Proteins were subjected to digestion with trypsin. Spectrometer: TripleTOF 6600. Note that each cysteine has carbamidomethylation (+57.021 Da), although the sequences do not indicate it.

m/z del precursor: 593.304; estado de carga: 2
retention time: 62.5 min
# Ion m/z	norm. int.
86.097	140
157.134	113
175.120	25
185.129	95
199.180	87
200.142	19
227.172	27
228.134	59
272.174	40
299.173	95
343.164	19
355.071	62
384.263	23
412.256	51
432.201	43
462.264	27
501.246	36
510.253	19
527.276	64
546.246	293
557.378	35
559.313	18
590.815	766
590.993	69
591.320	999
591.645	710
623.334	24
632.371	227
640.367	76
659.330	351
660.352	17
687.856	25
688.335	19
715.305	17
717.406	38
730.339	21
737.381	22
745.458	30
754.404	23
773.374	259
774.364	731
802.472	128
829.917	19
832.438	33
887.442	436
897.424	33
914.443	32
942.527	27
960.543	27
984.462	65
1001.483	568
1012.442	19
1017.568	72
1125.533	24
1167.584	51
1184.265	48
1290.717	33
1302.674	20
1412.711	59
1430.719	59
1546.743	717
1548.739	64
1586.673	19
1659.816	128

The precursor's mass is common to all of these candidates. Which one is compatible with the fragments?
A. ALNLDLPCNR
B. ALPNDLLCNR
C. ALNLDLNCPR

Select C (ALNLDLNCPR).

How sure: 0.99
What each peak is: imm(L/I) at 86.097, a(2) at 157.134, y(1) at 175.120, b(2) at 185.129, y(2) at 272.174, b(3) at 299.173, internal NLD at 343.164, a(4) at 384.263, b(4) at 412.256, y(3) at 432.201, y(8)++ at 501.246, b(5)-NH3 at 510.253, b(5) at 527.276, y(4) at 546.246, b(6)-NH3 at 623.334, b(6) at 640.367, y(5) at 659.330, b(7)-NH3 at 737.381, b(7) at 754.404, y(6) at 774.364, y(7) at 887.442, b(8)-NH3 at 897.424, b(8) at 914.443, y(8)-NH3 at 984.462, y(8) at 1001.483